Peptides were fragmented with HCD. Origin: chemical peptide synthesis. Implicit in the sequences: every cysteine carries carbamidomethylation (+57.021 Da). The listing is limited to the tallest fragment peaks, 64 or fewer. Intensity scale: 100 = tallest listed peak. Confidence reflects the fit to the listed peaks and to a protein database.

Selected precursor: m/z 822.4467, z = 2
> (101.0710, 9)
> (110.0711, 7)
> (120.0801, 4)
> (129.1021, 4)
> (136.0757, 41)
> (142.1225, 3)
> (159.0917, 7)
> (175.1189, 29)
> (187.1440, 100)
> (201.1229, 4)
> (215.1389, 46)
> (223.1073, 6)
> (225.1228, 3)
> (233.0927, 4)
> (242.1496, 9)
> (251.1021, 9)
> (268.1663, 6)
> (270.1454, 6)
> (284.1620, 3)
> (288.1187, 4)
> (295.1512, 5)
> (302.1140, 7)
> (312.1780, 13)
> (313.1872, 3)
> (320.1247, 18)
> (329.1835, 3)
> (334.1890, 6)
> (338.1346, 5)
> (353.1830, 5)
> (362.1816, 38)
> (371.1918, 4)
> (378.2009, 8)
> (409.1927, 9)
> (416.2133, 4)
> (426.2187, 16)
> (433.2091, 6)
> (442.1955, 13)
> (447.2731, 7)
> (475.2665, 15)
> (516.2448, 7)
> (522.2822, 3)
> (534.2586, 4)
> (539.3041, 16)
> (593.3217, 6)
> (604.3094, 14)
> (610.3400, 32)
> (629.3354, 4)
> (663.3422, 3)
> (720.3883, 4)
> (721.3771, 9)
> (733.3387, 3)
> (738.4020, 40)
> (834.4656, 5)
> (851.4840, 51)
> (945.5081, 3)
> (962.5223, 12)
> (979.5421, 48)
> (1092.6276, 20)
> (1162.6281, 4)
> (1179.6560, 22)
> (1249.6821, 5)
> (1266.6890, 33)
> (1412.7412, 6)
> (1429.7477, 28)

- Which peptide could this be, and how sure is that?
  TIYSSLQLQALNHR [99%]

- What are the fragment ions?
  187.1440 [a2] | 851.4840 [y7] | 979.5421 [y8] | 215.1389 [b2] | 136.0757 [immonium Y] | 738.4020 [y6] | 1266.6890 [y11] | 610.3400 [y5] | 175.1189 [y1] | 1429.7477 [y12] | 1179.6560 [y10] | 1092.6276 [y9] | 320.1247 [internal YSS-H2O] | 539.3041 [y4] | 426.2187 [y3] | 312.1780 [y2] | 962.5223 [y8-NH3] | 409.1927 [y3-NH3] | 251.1021 [internal YS] | 242.1496 [internal LQ] | 721.3771 [y6-NH3] | 101.0710 [immonium Q] | 378.2009 [b3] | 110.0711 [immonium H] | 223.1073 [internal YS-CO] | 834.4656 [y7-NH3] | 295.1512 [y2-NH3] | 338.1346 [internal YSS] | 201.1229 [internal SL] | 233.0927 [internal YS-H2O] | 1162.6281 [y10-NH3] | 416.2133 [internal SSLQ] | 534.2586 [b5-H2O] | 313.1872 [internal LQA] | 522.2822 [y4-NH3] | 329.1835 [internal SLQ]

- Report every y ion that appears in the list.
  y1, y2, y3, y4, y5, y6, y7, y8, y9, y10, y11 and y12.